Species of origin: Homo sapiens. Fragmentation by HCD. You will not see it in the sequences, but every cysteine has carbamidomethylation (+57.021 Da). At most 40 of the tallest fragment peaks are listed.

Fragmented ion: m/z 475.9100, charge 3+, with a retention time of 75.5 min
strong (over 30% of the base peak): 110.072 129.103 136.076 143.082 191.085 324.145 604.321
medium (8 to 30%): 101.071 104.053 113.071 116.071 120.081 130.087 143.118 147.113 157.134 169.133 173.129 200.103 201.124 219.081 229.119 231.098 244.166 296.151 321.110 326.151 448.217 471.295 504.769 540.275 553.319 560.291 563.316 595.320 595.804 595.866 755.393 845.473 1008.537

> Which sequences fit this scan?
- SMAQYWKRNNK (99%)

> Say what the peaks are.
129.103 [y1-18] | 604.321 [y9(2+)] | 136.076 [imm. Y] | 191.085 [a2] | 448.217 [b7(2+)] | 147.113 [y1] | 130.087 [y1-17] | 104.053 [imm. M] | 504.769 [y7(2+)] | 560.291 [y8-17(2+)] | 101.071 [imm. Q] | 845.473 [y6] | 219.081 [b2] | 1008.537 [y7] | 595.804 [y9-17(2+)]

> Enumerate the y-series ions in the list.
y1, y6, y7 and y9.

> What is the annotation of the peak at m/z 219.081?
At m/z 219.081: b2, corresponding to the first 2 residues (SM), charge 1+.

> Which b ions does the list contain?
b2 and b7.